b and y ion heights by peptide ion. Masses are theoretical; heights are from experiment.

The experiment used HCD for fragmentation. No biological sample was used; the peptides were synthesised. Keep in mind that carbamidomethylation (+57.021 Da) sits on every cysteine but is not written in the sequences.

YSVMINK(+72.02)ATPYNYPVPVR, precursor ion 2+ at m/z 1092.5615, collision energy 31
```text
- 175.119 | 0.280 y1
- 251.103 | 0.081 b2
- 350.171 | 0.277 b3
- 371.240 | 0.498 y3
- 470.309 | 0.015 y4
- 481.212 | 0.222 b4
- 567.361 | 0.270 y5
- 589.300 | 0.016 b10²⁺
- 594.296 | 0.053 b5
- 708.339 | 0.069 b6
- 730.425 | 0.160 y6
- 795.917 | 0.005 y13²⁺
- 844.468 | 0.110 y7
- 907.445 | 0.008 b15²⁺
- 908.455 | 0.081 b7
- 967.514 | 0.005 y16²⁺
- 979.492 | 0.129 b8
- 1005.506 | 0.004 b17²⁺
- 1007.531 | 0.047 y8
- 1080.539 | 0.026 b9
- 1104.584 | 1.000 y9
- 1205.631 | 0.563 y10
- 1276.668 | 0.583 y11
- 1340.656 | 0.005 b11
- 1476.785 | 0.170 y12
- 1590.828 | 0.411 y13
- 1617.762 | 0.004 b13
- 1703.911 | 0.101 y14
- 1834.952 | 0.081 y15
```

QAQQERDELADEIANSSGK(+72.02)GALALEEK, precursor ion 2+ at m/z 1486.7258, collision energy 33
```text
- 276.155 | 0.525 y2
- 405.198 | 0.306 y3
- 518.282 | 0.711 y4
- 589.319 | 1.000 y5
- 702.403 | 0.501 y6
- 773.440 | 0.224 y7
- 830.462 | 0.668 y8
- 856.391 | 0.430 b7
- 856.398 | 0.430 b15²⁺
- 985.433 | 0.331 b8
- 1098.517 | 0.244 b9
- 1169.555 | 0.312 b10
- 1174.631 | 0.205 y11
- 1261.663 | 0.310 y12
- 1284.582 | 0.827 b11
- 1375.706 | 0.294 y13
- 1413.624 | 0.367 b12
- 1446.743 | 0.265 y14
- 1597.745 | 0.308 b14
```

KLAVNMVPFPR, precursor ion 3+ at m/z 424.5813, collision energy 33
```text
- 175.119 | 0.195 y1
- 242.186 | 0.005 b2
- 258.650 | 0.046 y4²⁺
- 272.172 | 0.144 y2
- 313.223 | 0.024 b3
- 412.292 | 0.049 b4
- 419.240 | 0.051 y3
- 516.293 | 1.000 y4
- 526.335 | 0.126 b5
- 615.361 | 0.016 y5
- 657.375 | 0.183 b6
- 756.444 | 0.005 b7
```

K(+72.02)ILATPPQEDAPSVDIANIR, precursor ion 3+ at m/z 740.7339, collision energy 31
```text
- 175.119 | 0.090 y1
- 288.203 | 0.035 y2
- 293.687 | 0.003 y5²⁺
- 300.192 | 0.007 b5²⁺
- 314.207 | 0.255 b2
- 348.718 | 0.059 b6²⁺
- 351.201 | 0.001 y6²⁺
- 397.245 | 0.044 b7²⁺
- 402.246 | 0.057 y3
- 427.292 | 0.168 b3
- 461.274 | 0.006 b8²⁺
- 473.283 | 0.122 y4
- 492.777 | 0.471 y9²⁺
- 498.329 | 0.090 b4
- 525.795 | 0.020 b9²⁺
- 528.296 | 0.032 y10²⁺
- 583.309 | 0.015 b10²⁺
- 585.809 | 0.022 y11²⁺
- 586.367 | 0.271 y5
- 599.376 | 0.290 b5
- 618.827 | 0.007 b11²⁺
- 667.354 | 0.001 b12²⁺
- 696.429 | 0.059 b6
- 701.394 | 0.324 y6
- 710.870 | 0.001 b13²⁺
- 714.360 | 0.003 y13²⁺
- 762.886 | 0.033 y14²⁺
- 793.482 | 0.032 b7
- 800.462 | 0.154 y7
- 811.413 | 0.191 y15²⁺
- 874.459 | 0.002 b16²⁺
- 887.495 | 0.247 y8
- 921.540 | 0.042 b8
- 984.547 | 1.000 y9
- 1010.539 | 0.001 y19²⁺
- 1050.583 | 0.032 b9
- 1055.584 | 0.114 y10
- 1165.610 | 0.013 b10
- 1170.611 | 0.132 y11
- 1236.647 | 0.049 b11
- 1299.654 | 0.045 y12
- 1427.713 | 0.009 y13
- 1524.765 | 0.018 y14
```

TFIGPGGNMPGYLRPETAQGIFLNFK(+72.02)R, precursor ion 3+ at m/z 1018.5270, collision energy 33
```text
- 175.119 | 0.067 y1
- 249.123 | 0.353 b2
- 362.207 | 0.018 b3
- 375.235 | 0.010 y2
- 419.229 | 0.020 b4
- 522.303 | 0.019 y3
- 636.346 | 0.043 y4
- 744.367 | 0.007 b8
- 749.430 | 0.039 y5
- 874.976 | 0.036 y14²⁺
- 896.499 | 0.098 y6
- 931.518 | 0.056 y15²⁺
- 1009.583 | 0.014 y7
- 1013.049 | 0.026 y16²⁺
- 1041.560 | 0.069 y17²⁺
- 1066.604 | 0.060 y8
- 1090.087 | 1.000 y18²⁺
- 1155.607 | 0.161 y19²⁺
- 1194.663 | 0.031 y9
- 1212.628 | 0.102 y20²⁺
- 1241.139 | 0.135 y21²⁺
- 1265.700 | 0.023 y10
- 1269.650 | 0.148 y22²⁺
- 1318.176 | 0.336 y23²⁺
- 1346.687 | 0.496 y24²⁺
- 1366.748 | 0.046 y11
- 1403.229 | 0.098 y25²⁺
- 1592.843 | 0.081 y13
```

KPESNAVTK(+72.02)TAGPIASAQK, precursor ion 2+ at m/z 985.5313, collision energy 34
```text
- 147.113 | 0.217 y1
- 226.155 | 0.549 b2
- 275.171 | 0.470 y2
- 346.208 | 0.458 y3
- 355.198 | 0.386 b3
- 433.241 | 0.946 y4
- 504.278 | 0.913 y5
- 556.273 | 0.181 b5
- 627.310 | 0.327 b6
- 672.380 | 0.145 y13²⁺
- 714.414 | 0.327 y7
- 726.378 | 0.656 b7
- 771.436 | 0.643 y8
- 827.426 | 0.432 b8
- 842.473 | 0.473 y9
- 943.521 | 0.583 y10
- 1027.542 | 0.315 b9
- 1128.589 | 0.338 b10
- 1143.637 | 0.357 y11
- 1199.627 | 0.370 b11
- 1244.684 | 1.000 y12
- 1256.648 | 0.512 b12
- 1343.753 | 0.348 y13
- 1414.790 | 0.207 y14
- 1466.785 | 0.286 b14
```

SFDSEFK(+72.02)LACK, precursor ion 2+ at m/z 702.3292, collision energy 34
```text
- 147.113 | 1.000 y1
- 235.108 | 0.453 b2
- 350.135 | 0.229 b3
- 378.181 | 0.165 y3
- 691.381 | 0.173 y5
```

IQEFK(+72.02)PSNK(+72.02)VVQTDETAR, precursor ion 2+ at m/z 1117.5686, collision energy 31
```text
- 175.119 | 0.456 y1
- 242.150 | 0.308 b2
- 347.204 | 0.046 y3
- 371.193 | 0.369 b3
- 476.246 | 0.147 y4
- 518.261 | 0.251 b4
- 591.273 | 0.023 y5
- 658.348 | 0.040 b10²⁺
- 692.321 | 0.037 y6
- 710.357 | 0.011 y12²⁺
- 718.377 | 0.152 b5
- 758.884 | 0.208 y13²⁺
- 820.380 | 0.476 y7
- 858.942 | 0.038 y14²⁺
- 919.448 | 0.133 y8
- 994.994 | 0.049 b16²⁺
- 1018.516 | 0.205 y9
- 1030.513 | 0.056 b17²⁺
- 1216.621 | 0.016 b9
- 1218.632 | 0.024 y10
- 1315.689 | 0.022 b10
- 1414.758 | 0.032 b11
- 1419.707 | 0.046 y12
- 1516.760 | 1.000 y13
- 1716.876 | 0.062 y14
```

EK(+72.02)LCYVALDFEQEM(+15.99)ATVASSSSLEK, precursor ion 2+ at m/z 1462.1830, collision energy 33
```text
- 147.113 | 0.153 y1
- 276.155 | 0.362 y2
- 330.166 | 0.323 b2
- 389.239 | 0.152 y3
- 476.271 | 0.367 y4
- 563.304 | 0.338 y5
- 650.336 | 0.567 y6
- 737.368 | 1.000 y7
- 808.405 | 0.932 y8
- 865.412 | 0.932 b6
- 936.450 | 0.796 b7
```

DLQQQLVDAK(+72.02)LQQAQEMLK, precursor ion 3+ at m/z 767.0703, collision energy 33
```text
- 147.113 | 0.491 y1
- 229.118 | 0.486 b2
- 260.197 | 0.341 y2
- 357.177 | 0.455 b3
- 391.237 | 0.368 y3
- 424.221 | 0.027 y7²⁺
- 485.235 | 0.309 b4
- 488.250 | 0.021 y8²⁺
- 520.280 | 0.455 y4
- 613.294 | 0.418 b5
- 644.850 | 0.066 y10²⁺
- 648.339 | 0.350 y5
- 680.369 | 0.063 y11²⁺
- 719.376 | 0.966 y6
- 726.378 | 0.532 b6
- 825.446 | 0.322 b7
- 826.436 | 0.146 b14²⁺
- 847.434 | 0.788 y7
- 940.473 | 0.186 b8
- 975.493 | 1.000 y8
- 1011.511 | 0.382 b9
- 1088.577 | 0.997 y9
- 1211.627 | 0.072 b10
- 1288.693 | 0.160 y10
- 1359.730 | 0.079 y11
- 1474.757 | 0.248 y12
- 1573.825 | 0.073 y13
- 1686.909 | 0.024 y14
```